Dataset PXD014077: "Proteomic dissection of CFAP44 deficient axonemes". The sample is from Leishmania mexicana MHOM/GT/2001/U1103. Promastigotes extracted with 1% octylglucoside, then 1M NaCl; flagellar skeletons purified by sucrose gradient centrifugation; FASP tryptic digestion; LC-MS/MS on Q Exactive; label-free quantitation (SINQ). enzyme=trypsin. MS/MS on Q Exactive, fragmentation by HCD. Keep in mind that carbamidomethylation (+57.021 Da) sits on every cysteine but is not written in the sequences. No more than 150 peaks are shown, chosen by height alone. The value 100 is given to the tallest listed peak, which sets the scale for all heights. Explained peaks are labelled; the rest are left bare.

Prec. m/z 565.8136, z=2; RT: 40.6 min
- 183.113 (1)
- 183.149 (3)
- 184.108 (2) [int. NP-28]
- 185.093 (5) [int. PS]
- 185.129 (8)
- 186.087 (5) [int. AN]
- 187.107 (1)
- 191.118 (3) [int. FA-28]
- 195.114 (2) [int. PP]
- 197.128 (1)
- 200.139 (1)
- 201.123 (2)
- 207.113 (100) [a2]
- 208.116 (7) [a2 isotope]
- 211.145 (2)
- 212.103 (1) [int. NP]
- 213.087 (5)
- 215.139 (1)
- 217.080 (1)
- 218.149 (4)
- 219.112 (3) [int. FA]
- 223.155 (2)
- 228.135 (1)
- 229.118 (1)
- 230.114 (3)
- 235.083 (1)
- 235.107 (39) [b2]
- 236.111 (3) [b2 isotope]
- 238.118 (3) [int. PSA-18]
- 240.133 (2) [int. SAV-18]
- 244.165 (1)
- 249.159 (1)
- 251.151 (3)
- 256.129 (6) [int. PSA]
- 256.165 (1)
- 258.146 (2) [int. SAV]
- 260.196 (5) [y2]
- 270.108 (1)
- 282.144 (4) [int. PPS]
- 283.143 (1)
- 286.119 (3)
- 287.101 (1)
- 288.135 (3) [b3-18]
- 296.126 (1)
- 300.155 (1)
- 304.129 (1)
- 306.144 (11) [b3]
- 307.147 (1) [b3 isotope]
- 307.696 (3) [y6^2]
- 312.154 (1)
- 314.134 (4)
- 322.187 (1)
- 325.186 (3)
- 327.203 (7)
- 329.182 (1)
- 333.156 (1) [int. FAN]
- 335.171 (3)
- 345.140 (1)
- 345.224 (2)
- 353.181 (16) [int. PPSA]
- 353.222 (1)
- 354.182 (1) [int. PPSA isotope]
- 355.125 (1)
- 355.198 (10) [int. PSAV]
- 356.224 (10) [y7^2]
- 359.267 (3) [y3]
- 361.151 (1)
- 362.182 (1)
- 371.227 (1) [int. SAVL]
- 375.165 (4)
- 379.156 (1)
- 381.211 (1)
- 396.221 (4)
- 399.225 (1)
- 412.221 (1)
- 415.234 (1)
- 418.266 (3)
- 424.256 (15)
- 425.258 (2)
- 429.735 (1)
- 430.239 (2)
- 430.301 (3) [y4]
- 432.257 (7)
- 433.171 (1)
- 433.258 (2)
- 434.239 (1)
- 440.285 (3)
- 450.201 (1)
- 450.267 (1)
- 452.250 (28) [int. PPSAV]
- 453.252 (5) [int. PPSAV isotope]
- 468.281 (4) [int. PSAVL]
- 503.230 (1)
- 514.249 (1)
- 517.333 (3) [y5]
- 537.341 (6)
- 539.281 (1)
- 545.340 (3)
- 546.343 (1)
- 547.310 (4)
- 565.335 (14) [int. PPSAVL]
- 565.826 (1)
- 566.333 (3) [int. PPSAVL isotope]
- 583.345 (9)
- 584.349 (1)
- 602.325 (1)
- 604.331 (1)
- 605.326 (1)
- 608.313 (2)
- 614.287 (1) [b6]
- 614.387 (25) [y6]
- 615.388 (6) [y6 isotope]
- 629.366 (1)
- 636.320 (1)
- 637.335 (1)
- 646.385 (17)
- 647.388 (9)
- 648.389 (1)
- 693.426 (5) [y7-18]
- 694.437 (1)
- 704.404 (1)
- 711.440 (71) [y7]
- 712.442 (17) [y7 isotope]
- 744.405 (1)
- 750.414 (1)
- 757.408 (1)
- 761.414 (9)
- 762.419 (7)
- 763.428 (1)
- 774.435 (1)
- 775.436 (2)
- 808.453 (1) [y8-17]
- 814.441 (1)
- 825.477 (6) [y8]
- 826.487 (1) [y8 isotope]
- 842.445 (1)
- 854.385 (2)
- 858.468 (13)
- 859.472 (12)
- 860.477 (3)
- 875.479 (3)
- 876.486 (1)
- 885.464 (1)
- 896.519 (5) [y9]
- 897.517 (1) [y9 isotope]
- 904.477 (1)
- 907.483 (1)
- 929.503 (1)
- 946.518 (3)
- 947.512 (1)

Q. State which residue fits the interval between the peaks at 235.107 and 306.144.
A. Measured gap 71.037 versus residue mass 71.037: a match to alanine (A).

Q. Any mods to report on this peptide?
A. No modifications to list.

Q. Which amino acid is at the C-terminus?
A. K, that is, lysine.

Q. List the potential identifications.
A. SFANPPSAVLK - 0.99

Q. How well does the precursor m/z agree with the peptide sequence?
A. The calculated value is m/z 565.8139, and the resulting error is -0.5 ppm.

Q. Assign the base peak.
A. The peak at m/z 207.113 is the ion a2, which here means the first 2 residues (SF), charge 1+, minus CO.